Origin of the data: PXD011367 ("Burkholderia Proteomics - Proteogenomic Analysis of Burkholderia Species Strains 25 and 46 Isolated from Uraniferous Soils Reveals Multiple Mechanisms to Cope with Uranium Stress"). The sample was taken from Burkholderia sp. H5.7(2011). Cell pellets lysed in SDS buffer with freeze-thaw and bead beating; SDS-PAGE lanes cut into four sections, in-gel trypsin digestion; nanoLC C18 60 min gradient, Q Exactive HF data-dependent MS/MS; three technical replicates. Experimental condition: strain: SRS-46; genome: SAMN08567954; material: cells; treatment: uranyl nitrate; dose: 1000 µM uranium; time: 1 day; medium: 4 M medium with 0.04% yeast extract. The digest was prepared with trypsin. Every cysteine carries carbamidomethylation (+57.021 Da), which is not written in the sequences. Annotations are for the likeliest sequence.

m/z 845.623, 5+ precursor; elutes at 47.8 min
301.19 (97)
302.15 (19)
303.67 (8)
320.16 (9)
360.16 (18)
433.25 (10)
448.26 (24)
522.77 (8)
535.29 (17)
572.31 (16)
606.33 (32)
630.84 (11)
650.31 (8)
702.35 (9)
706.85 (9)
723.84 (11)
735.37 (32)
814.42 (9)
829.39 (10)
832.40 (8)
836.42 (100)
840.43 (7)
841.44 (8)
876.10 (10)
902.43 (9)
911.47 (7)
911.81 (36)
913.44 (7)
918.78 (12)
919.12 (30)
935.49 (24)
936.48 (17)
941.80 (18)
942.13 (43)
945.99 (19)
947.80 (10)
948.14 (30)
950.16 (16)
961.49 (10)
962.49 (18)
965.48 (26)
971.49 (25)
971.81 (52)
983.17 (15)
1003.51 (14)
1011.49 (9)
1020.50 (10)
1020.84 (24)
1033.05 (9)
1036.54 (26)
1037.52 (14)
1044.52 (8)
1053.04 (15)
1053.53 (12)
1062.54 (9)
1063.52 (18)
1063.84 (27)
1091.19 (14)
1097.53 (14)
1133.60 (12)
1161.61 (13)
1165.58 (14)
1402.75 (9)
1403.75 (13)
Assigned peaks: 301.19 is y3, 448.26 is y4, 535.29 is y5, 606.33 is y6, 735.37 is y7, 836.42 is y8, 935.49 is y9, 1036.54 is y10, 1165.58 is y11, 814.42 is b8, 961.49 is b9, 1062.54 is b10, 1161.61 is b11, 630.84 is b12++, 1402.75 is b14, 876.10 is b25+++, 918.78 is b26+++, 947.80 is b27+++, 971.49 is b28+++, 1020.50 is b29+++, 1063.52 is b30+++, 1044.52 is b10-H2O, 522.77 is b10-H2O++, 572.31 is b11-H2O++, 302.15 is int PGF, 320.16 is int AFT, 919.12 is b26+++ 13C, 948.14 is b27+++ 13C, 971.81 is b28+++ 13C, 1020.84 is b29+++ 13C, 1403.75 is b14 13C
Sequences that fit:
* TVGDKLEAFTVVAAKPGFNNHEENGQSAFETVTEASFPGK [strong]
Modified residues: none
Monoisotopic mass: 4223.0447 Da
Backbone bonds with an ion: 19 of 39
Precursor neutral mass: 4223.079 Da
Stretches of unproven order: T1-A8, K15-G25, P38-K40